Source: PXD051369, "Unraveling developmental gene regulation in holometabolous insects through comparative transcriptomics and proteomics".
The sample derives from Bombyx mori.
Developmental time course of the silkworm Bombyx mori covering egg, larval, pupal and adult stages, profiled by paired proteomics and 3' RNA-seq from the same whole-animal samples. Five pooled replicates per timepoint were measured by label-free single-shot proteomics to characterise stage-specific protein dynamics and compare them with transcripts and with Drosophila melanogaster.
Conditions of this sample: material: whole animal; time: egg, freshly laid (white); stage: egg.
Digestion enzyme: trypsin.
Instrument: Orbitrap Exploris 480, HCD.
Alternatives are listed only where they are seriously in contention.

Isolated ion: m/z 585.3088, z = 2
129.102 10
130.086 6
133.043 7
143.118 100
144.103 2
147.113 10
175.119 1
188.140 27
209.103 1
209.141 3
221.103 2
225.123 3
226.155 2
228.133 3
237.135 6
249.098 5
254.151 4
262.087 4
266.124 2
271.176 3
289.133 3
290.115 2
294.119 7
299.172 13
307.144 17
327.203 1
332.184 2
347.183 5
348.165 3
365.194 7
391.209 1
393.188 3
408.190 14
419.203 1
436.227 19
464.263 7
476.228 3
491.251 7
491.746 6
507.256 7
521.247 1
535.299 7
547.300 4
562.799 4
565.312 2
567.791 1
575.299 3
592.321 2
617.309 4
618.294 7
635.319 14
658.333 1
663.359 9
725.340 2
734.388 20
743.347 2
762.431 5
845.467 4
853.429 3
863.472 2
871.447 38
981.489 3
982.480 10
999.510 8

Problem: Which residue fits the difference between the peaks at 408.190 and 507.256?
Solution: The gap is 99.066, which matches valine (V), residue mass 99.068.

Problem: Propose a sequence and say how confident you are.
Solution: [+57.0215]-IQHVQVTC[+57.0215]K (90%)

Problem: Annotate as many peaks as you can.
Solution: {"147.113": "y1", "307.144": "y2", "408.190": "y3", "507.256": "y4", "635.319": "y5", "734.388": "y6", "871.447": "y7", "999.510": "y8", "299.172": "b2", "436.227": "b3", "535.299": "b4", "663.359": "b5", "332.184": "b5^2", "762.431": "b6", "863.472": "b7", "129.102": "y1-18", "130.086": "y1-17", "289.133": "y2-18", "290.115": "y2-17", "617.309": "y5-18", "618.294": "y5-17", "853.429": "y7-18", "981.489": "y8-18", "982.480": "y8-17", "491.251": "y8-18^2", "491.746": "y8-17^2", "419.203": "b3-17", "845.467": "b7-18", "143.118": "a1", "271.176": "a2", "209.141": "internal HV-28", "228.133": "internal VQ", "237.135": "internal HV", "262.087": "internal TC[+57.0215]", "266.124": "internal QH", "327.203": "internal VQV", "365.194": "internal QHV", "464.263": "internal HVQV", "133.043": "imm. C(cam)"}

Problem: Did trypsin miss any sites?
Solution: There are none.

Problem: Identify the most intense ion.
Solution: The signal at m/z 143.118 is annotated a1: the first residue (I), charge 1+, minus CO.